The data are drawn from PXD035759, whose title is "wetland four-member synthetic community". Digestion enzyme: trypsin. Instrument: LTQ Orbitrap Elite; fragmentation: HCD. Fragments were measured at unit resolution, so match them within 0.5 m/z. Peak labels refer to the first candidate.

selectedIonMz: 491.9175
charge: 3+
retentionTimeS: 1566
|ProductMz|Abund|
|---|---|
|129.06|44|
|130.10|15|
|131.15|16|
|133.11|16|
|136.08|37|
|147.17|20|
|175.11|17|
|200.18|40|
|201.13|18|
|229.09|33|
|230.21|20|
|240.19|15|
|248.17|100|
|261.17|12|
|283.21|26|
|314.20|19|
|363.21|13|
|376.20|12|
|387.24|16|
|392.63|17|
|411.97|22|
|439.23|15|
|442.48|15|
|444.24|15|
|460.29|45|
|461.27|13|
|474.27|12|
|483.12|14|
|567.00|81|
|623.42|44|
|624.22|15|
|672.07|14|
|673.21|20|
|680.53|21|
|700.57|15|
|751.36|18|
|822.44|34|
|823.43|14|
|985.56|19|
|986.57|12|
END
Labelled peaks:
129.06: y1-H2O
136.08: imm. Y
147.17: y1
229.09: b3
248.17: y2
314.20: a4
363.21: y3
376.20: y6(2+)
411.97: y7(2+)
460.29: y4
461.27: y4 13C
567.00: y9(2+)
623.42: y5 or y10(2+)
680.53: y11(2+)
751.36: y6
822.44: y7
823.43: y7 13C
985.56: y8
986.57: y8 13C
Likeliest peptide: GGNIFYAKYPDTK - almost certain, 99%
Modified residues: none
Elemental formula: C69H100N16O20
Monoisotopic mass: 1472.7300 Da
Error: +0.5 ppm
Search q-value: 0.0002
From protein: DUF4340 domain-containing protein (Ccel_0298, B8I5A5)
Position in protein: 290-302
Organism: Ruminiclostridium cellulolyticum
Neutral mass: 1472.731 Da
Stretches of unproven order: K8-Y9